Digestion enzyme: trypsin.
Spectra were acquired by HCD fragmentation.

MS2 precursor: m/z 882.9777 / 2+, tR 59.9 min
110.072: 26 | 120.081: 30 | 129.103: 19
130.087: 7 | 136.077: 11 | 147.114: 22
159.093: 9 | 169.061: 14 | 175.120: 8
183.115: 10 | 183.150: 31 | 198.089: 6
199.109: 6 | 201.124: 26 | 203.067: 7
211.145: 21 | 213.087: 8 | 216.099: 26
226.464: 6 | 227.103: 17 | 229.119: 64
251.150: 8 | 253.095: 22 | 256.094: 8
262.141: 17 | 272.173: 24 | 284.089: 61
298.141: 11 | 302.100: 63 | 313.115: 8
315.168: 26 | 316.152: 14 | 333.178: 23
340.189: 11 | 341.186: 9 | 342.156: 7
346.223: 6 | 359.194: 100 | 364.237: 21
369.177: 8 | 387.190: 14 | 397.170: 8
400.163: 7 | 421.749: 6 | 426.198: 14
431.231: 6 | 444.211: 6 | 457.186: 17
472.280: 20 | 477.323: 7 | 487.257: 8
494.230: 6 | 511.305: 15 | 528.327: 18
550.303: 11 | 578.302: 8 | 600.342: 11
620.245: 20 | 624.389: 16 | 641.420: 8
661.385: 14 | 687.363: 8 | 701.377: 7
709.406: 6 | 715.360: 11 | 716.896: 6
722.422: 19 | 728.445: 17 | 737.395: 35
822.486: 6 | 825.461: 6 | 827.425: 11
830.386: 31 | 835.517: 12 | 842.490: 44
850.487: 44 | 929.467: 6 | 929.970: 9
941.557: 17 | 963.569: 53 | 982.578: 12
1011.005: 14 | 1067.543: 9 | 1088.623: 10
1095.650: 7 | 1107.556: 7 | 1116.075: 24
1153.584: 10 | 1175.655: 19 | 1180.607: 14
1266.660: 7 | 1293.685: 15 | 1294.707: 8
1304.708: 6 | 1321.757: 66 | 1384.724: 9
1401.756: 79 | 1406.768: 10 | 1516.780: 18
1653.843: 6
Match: LDSQPELFIHIIPN[Deamidated]K
Estimated confidence: 0.99
Mods: deamidation on N14
Mass error: -2.8 ppm
Bond coverage: 11 of 14
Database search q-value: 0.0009
Precursor neutral mass: 1763.941 Da
Order not fixed by the main ion series: L1-D2, P5-E6, F8-I9
Peaks accounted for: 110.072 is immonium H; 120.081 is immonium F; 129.103 is y1-H2O; 130.087 is y1-NH3; 147.114 is y1; 201.124 is a2; 229.119 is b2; 262.141 is y2; 298.141 is b3-H2O; 316.152 is b3; 340.189 is internal PEL; 341.186 is y3-H2O; 359.194 is y3; 364.237 is internal IHI; 426.198 is b4-H2O; 444.211 is b4; 472.280 is y4; 477.323 is internal IHII; 487.257 is internal PELF; 511.305 is internal LFIH; 600.342 is internal PELFI; 661.385 is y11 2+; 716.896 is y12-NH3 2+; 722.422 is y6; 982.578 is y8; 1095.650 is y9; 1180.607 is b10; 1293.685 is b11; 1321.757 is y11; 1406.768 is b12